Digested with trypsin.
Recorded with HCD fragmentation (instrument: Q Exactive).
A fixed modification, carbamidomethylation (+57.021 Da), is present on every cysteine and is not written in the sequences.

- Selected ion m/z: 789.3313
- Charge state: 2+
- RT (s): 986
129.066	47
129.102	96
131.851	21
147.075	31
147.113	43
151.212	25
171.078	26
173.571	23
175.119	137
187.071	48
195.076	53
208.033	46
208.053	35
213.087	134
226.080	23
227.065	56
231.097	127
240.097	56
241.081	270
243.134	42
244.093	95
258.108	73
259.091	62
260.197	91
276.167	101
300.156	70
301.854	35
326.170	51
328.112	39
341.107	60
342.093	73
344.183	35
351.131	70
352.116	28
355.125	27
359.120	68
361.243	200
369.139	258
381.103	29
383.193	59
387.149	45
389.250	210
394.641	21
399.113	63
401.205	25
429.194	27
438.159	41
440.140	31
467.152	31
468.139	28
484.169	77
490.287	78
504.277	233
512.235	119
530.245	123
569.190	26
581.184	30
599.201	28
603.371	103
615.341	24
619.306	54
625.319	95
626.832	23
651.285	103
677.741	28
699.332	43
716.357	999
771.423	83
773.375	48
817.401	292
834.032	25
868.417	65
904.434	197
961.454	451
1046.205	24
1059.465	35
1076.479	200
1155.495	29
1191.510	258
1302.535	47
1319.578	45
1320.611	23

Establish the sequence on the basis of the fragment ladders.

Charge 2+ and m/z 789.3313 put the neutral mass of the precursor at 1576.648 Da.

In the y series, reading runs from the C-terminus and begins at water plus a proton (19.018):
y1 175.119: +156.101 = R
y2 276.167: +101.048 = T
y3 389.250: +113.083 = L/I
y4 504.277: +115.027 = D
y5 619.306: +115.029 = D
y6 716.357: +97.051 = P
y7 817.401: +101.044 = T
y8 904.434: +87.033 = S
y9 961.454: +57.020 = G
y10 1076.479: +115.025 = D
y11 1191.510: +115.031 = D
y12 1319.578: +128.068 = Q
Beyond the last y ion, up to the whole peptide (MH+): 258.08 = tentatively E + E

b series, N-terminal residue first, counted from a proton (1.007):
b2 259.091: +258.084 = tentatively E + E
b3 387.149: +128.058 = Q

So far the sequence reads [258.084 Da]QDDGSTPDDLTR, with masses in place of the unread parts. L is written for L/I.

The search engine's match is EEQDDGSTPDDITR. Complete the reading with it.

The gap of 258.084 is EE, calculated 258.085.
The peptide's calculated mass is 1576.649 Da.

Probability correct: 99%
Fragment ions: 716.357 y6+, 961.454 y9+, 817.401 y7+, 241.081 b2-H2O+, 369.139 b3-H2O+, 1191.510 y11+, 504.277 y4+, 389.250 y3+, 1076.479 y10+, 904.434 y8+, 175.119 y1+, 213.087 int. PD, 231.097 a2+, 651.285 y12-H2O++, 276.167 y2+, 244.093 int. QD, 484.169 b4-H2O+, 258.108 int. EQ, 359.120 int. QDD, 259.091 b2+, 240.097 int. EQ-H2O, 619.306 y5+, 1302.535 y12-NH3+, 1319.578 y12+, 387.149 b3+, 699.332 y6-NH3+, 328.112 int. PDD, 1059.465 y10-NH3+, 599.201 b5-H2O+